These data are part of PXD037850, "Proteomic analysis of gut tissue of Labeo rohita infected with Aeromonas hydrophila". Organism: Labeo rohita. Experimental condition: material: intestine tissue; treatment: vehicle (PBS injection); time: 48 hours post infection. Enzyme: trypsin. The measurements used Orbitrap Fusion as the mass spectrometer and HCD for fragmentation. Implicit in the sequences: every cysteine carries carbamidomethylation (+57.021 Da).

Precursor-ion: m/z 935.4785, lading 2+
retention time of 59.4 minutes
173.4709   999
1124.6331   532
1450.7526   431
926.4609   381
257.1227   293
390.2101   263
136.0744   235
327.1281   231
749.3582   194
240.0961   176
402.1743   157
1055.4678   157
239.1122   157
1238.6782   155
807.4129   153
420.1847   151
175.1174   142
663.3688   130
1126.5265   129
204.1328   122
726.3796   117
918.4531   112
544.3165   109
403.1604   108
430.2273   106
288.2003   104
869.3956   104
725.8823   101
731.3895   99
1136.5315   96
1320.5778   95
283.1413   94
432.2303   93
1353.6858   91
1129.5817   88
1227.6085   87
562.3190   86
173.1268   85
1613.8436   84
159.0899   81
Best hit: QQYPDNPEQQQLLIR
How sure: 0.99
Could also be: none found
Mods: none
Molecular formula: C81H128N24O27
Error: +2.3 ppm
Explained intensity: 51%
Bond coverage: 6 of 14
Neutral mass: 1868.942 Da
Residues whose order the peaks leave open: P4-D5, P7-L13
Labelled peaks: y9 = 1124.6331; y12 = 1450.7526; precursor-H2O++ = 926.4609; b2 = 257.1227; immonium Y = 136.0744; internal PDN = 327.1281; b2-NH3 = 240.0961; b3-H2O = 402.1743; b2-H2O = 239.1122; y10 = 1238.6782; y13++ = 807.4129; b3 = 420.1847; y1 = 175.1174; y12++ 13C = 726.3796; b3-NH3 = 403.1604; y2 = 288.2003; y12++ = 725.8823